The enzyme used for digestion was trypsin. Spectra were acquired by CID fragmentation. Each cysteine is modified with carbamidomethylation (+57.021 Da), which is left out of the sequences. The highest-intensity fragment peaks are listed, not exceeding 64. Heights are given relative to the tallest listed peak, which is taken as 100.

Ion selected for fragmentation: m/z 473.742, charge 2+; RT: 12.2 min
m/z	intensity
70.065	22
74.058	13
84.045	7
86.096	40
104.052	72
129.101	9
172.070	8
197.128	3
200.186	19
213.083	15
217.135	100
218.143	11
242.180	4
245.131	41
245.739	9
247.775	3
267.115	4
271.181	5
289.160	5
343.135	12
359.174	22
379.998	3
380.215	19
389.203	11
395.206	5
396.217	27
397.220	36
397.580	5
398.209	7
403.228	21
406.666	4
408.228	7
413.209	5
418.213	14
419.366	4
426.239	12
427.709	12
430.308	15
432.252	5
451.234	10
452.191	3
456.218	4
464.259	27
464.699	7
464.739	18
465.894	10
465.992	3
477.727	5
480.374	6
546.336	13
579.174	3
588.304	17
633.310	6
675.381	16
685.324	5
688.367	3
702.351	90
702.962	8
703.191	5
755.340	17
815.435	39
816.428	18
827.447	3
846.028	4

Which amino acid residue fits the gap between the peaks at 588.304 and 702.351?
The residue matching the gap of 114.047 is asparagine (N), residue mass 114.043.

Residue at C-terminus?
R, that is, arginine.

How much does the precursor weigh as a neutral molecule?
The neutral mass is 945.469 Da, from (m/z − 1.00728) × 2.

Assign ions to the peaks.
588.304 → y5
702.351 → y6 +N
815.435 → y7 +L
245.131 → b2 +ML
359.174 → b3 +N
685.324 → y6-NH3
755.340 → b7-NH3
217.135 → a2
464.739 → precursor-H2O++
172.070 → internal NG
84.045 → Q-NH3 immonium
86.096 → L/I immonium
104.052 → M immonium

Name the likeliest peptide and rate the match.
MLNGLQDR
How sure: very likely, 90%

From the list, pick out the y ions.
y5, y6 and y7.

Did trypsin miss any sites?
None present.